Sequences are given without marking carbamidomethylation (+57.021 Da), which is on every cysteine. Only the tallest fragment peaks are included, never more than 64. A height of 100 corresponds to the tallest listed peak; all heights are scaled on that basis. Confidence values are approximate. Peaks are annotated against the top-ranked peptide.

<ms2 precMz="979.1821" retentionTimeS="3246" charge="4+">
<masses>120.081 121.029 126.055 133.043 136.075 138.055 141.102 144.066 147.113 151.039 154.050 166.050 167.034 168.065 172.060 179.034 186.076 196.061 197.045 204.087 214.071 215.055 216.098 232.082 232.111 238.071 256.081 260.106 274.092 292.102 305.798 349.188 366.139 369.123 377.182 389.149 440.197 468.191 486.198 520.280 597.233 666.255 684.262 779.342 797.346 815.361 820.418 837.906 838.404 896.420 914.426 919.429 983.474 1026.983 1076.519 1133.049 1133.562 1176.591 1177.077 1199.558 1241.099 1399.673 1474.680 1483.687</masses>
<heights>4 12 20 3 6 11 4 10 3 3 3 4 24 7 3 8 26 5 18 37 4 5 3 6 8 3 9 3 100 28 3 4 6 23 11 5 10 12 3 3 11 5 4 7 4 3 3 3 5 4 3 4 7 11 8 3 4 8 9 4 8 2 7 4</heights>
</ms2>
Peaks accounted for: y1 +K (147.113), y4 +LME (520.280), y7 +GKD (820.418), y8 +Y (983.474), y10 +TD (1199.558), y12 +TV (1399.673), y14++ +FQ (837.906), y15++ +Y (919.429), y17++ +SQ (1026.983), y18++ +V (1076.519), y19++ +L (1133.049), y20++ +S (1176.591), y21++ +E (1241.099), b4 (486.198), b7 +ESL (815.361), b8 +V (914.426), b3-H2O (369.123), b4-H2O (468.191), b5-H2O (597.233), b6-H2O (684.262), b7-H2O (797.346), b8-H2O (896.420), oxonium HexNAc fragment (138.055), oxonium HexNAc fragment (144.066), oxonium HexNAc-2H2O (168.065), oxonium HexNAc-H2O (186.076), oxonium HexNAc (204.087), oxonium NeuAc-H2O (274.092), oxonium NeuAc (292.102), oxonium HexHexNAc (366.139), Y0++ (1483.687), SQ internal (216.098), CV-CO internal (232.111), CV internal (260.106), YGK internal (349.188), FQT internal (377.182), CVE internal (389.149), F immonium (120.081), C(cam) immonium (133.043), Y immonium (136.075), y14++ isotope (838.404)
Candidate peptides:
- EPCVESLVSQYFQTVTDYGKDLMEK, carrying O-linked sugar of composition HexNAc1Hex1NeuAc2 (+947.323 Da) at an undetermined site: good

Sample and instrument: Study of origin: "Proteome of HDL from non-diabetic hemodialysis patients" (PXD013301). Organism: Homo sapiens. Sample details: material: HDL from plasma; clinical group: hemodialysis, non-diabetic. Digestion enzyme: trypsin. The data come from Q Exactive.